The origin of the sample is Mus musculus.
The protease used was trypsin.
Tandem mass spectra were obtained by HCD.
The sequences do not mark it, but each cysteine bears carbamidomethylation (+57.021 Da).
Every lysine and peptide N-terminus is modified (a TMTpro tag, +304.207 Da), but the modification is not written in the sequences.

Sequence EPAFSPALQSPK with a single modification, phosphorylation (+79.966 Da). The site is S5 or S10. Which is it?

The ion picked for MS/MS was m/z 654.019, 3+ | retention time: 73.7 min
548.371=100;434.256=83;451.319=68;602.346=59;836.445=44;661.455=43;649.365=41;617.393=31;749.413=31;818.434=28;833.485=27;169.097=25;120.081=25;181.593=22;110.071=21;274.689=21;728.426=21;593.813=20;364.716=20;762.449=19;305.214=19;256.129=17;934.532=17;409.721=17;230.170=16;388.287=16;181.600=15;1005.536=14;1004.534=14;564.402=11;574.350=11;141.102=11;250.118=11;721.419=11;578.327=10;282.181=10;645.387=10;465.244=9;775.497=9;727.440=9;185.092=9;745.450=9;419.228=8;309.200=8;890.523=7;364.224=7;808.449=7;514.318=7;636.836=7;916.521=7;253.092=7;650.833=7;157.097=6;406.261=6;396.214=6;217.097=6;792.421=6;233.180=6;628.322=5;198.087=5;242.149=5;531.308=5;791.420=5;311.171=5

EPAFSPALQS(ph)PK, with S10 as the site. There is a fit between b_5 at 836.445 and b_7 at 1004.534 and S10, and none between b_5 at 836.445 and b_7 at 1004.534 and S5.

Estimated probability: 99%
Ion assignments: 120.081 (imm F) | 141.102 (PA-CO internal) | 157.097 (SP-CO internal) | 169.097 (PA internal) | 185.092 (SP internal) | 242.149 (LQ internal) | 256.129 (SPA internal) | 274.689 (y_2^2+) | 282.181 (PAL internal) | 305.214 (tag ion) | 309.200 (y_3-H3PO4^2+) | 406.261 (a_1) | 434.256 (b_1) | 451.319 (y_1) | 531.308 (b_2) | 548.371 (y_2) | 574.350 (a_3) | 602.346 (b_3) | 617.393 (y_3-H3PO4) | 721.419 (a_4) | 745.450 (y_4-H3PO4) | 749.413 (b_4) | 808.449 (a_5) | 818.434 (b_5-H2O) | 836.445 (b_5) | 1004.534 (b_7) | 1005.536 (b_7 iso1)